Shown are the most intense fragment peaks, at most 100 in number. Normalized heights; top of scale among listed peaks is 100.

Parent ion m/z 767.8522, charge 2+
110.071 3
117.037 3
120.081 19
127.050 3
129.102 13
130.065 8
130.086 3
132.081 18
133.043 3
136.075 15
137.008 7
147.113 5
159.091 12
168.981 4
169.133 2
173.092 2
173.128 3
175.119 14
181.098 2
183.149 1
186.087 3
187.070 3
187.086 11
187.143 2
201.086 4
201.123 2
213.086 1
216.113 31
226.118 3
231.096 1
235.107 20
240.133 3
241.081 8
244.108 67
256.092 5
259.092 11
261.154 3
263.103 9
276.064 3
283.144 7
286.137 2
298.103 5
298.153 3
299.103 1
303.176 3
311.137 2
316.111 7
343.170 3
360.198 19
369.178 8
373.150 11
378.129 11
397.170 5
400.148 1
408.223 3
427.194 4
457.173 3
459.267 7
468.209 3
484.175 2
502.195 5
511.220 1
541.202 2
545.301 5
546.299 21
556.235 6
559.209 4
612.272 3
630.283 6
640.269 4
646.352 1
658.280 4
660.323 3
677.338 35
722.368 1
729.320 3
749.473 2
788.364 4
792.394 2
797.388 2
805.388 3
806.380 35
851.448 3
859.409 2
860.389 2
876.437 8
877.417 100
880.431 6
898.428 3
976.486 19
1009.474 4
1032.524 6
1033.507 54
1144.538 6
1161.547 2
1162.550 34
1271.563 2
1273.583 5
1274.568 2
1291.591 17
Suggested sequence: GWEEGVAQ(deam)MSVGQR
Reliability: confident, 99%
Calculated monoisotopic mass: 1533.6882 Da | Bonds covered: 12 of 13 | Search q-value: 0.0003 | Precursor neutral mass: 1533.690 Da | Order not shown by the fragments: G1-W2
Peak labels:
y1+	175.119
y2+	303.176
y3+	360.198
y4+	459.267
y5+	546.299
y6+	677.338
y7+	806.380
y8+	877.417
y9+	976.486
y10+	1033.507
y11+	1162.550
y12+	1291.591
b2+	244.108
b3+	373.150
b4+	502.195
b5+	559.209
b6+	658.280
b7+	729.320
y3-NH3+	343.170
y7-H2O+	788.364
y8-H2O+	859.409
y8-NH3+	860.389
y11-H2O+	1144.538
y12-H2O+	1273.583
y12-NH3+	1274.568
b5-H2O+	541.202
b6-H2O+	640.269
a2+	216.113
a6+	630.283
internal AQ(deam)-CO	173.092
internal GQ	186.087
internal EG	187.070
internal AQ(deam)	201.086
internal EE-CO	231.096
internal EE-H2O	241.081
internal EE	259.092
internal EGV	286.137
internal EEG-H2O	298.103
internal EEG	316.111
immonium W	159.091

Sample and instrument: The study covers Macaca mulatta and Rattus norvegicus. The digestion used trypsin. The data come from Q Exactive.